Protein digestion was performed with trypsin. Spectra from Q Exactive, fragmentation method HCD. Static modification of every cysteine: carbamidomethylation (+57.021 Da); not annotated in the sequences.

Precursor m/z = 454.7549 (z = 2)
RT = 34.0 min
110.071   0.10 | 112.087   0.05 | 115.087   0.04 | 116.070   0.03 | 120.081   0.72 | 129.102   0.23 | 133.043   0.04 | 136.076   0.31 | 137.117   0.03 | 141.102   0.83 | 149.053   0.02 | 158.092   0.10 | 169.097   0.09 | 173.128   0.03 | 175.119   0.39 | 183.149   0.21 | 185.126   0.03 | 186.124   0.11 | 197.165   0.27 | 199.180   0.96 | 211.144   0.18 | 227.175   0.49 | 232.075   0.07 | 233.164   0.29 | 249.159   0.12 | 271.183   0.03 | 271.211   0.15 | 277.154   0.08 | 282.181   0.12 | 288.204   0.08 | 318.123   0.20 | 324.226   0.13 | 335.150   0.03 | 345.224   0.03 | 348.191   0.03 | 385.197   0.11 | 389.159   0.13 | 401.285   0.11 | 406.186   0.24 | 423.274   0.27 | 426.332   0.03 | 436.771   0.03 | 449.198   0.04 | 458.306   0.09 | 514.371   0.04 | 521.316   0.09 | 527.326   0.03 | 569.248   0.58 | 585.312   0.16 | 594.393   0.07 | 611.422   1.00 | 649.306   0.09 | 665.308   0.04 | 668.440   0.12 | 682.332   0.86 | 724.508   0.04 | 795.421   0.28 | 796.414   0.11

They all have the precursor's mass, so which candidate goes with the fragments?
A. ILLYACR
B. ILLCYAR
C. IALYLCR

Selected: A, ILLYACR. How many b and y ions match? 7 for A, 5 for B and 4 for C.

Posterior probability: 99%
Fragment matches:
mz,ion
112.087,immonium R-NH3
133.043,immonium C(cam)
136.076,immonium Y
158.092,y1-NH3
175.119,y1
199.180,a2
227.175,b2
232.075,int AC
249.159,int LY-CO
277.154,int LY
318.123,y2-NH3
335.150,y2
348.191,int LYA
389.159,y3-NH3
406.186,y3
569.248,y4
665.308,y5-NH3
682.332,y5
795.421,y6